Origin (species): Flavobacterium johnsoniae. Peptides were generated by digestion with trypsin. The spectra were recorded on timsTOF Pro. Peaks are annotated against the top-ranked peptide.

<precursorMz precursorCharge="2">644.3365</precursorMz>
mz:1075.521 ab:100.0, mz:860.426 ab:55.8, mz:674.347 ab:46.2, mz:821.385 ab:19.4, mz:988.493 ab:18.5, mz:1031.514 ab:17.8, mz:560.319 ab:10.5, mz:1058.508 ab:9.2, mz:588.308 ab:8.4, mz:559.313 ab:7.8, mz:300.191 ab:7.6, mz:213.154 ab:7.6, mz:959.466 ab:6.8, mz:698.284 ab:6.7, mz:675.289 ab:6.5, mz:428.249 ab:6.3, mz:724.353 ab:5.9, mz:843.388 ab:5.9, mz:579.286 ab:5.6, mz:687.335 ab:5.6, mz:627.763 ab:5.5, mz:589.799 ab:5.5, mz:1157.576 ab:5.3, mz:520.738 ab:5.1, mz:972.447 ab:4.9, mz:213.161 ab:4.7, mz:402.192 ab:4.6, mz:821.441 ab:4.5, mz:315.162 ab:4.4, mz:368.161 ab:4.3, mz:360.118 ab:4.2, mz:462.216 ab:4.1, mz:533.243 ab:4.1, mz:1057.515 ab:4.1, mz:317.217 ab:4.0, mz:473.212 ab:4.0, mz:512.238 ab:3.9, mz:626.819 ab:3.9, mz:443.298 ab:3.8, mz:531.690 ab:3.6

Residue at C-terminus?
K, that is, lysine.

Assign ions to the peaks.
y(5) (559.313); y(6) (674.347); y(7) (860.426); y(8) (988.493); y(9) (1075.521); b(2) (213.161); b(3) (300.191); b(4) (428.249); y(7)-NH3 (843.388); y(9)-H2O (1057.515); y(9)-NH3 (1058.508); y(10)-NH3 (1157.576); y(10)-NH3^2+ (579.286)

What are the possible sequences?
{"IVSQWDGLQNK": "near certain, 99%"}

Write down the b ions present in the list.
b2, b3 and b4.

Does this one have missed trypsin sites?
Zero.